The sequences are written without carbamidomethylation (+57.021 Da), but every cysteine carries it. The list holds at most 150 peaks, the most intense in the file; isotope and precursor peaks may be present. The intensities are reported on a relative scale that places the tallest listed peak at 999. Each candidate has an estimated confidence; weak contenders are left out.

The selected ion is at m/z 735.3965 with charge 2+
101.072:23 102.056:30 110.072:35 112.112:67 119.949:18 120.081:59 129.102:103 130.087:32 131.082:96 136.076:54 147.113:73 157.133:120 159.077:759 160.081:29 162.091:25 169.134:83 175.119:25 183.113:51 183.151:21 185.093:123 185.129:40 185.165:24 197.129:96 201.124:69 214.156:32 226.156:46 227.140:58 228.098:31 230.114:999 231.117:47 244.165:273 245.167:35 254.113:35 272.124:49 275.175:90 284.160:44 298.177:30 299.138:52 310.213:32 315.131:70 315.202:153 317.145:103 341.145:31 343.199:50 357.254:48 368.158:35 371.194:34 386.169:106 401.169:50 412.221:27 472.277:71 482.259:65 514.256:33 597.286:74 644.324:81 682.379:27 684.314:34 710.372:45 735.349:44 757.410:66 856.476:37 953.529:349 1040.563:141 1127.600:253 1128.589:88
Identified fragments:
147.113 y1 +K
244.165 y2 +P
357.254 y3 +L
472.277 y4 +D
644.324 y6 +GD
757.410 y7 +L
856.476 y8 +V
953.529 y9 +P
1040.563 y10 +S
1127.600 y11 +S
159.077 b2 +TG
230.114 b3 +A
343.199 b4 +I
129.102 y1-18
130.087 y1-17
226.156 y2-18
227.140 y2-17
412.221 b5-18
131.082 a2
315.202 a4
157.133 internal-AI-28
169.134 internal-PV-28
183.113 internal-IS-18
185.093 internal-SP
185.129 internal-AI
197.129 internal-PV
201.124 internal-IS
254.113 internal-SSP-18
272.124 internal-SSP
284.160 internal-SPV
310.213 internal-PVL
371.194 internal-SSPV
401.169 internal-LGDD
482.259 internal-PVLGD
597.286 internal-PVLGDD
160.081 b2 M+1
231.117 b3 M+1
245.167 y2 M+1
What it could be:
* TGAISSPVLGDDLPK, 99%
Intensity explained: 80%; Bond coverage: 12 of 14; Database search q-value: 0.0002; Source protein: Glutamate synthase [NADPH] large chain (gltB1, Q0K672); Organism: Cupriavidus necator; Measured neutral mass: 1468.778 Da

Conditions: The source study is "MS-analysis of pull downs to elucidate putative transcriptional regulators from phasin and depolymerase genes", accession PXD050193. Source organism: Cupriavidus necator H16. Experimental condition: strain: Re2058/pCB113 (derived from H16); material: promoter pull-down eluate from crude protein extract; medium: mineral salts medium with canola oil and urea; treatment: promoter DNA pull-down. The digestion used trypsin. Recorded on Q Exactive HF. Peaks come from MaxQuant's processed lists, in which most multiply charged fragments are given as 1+.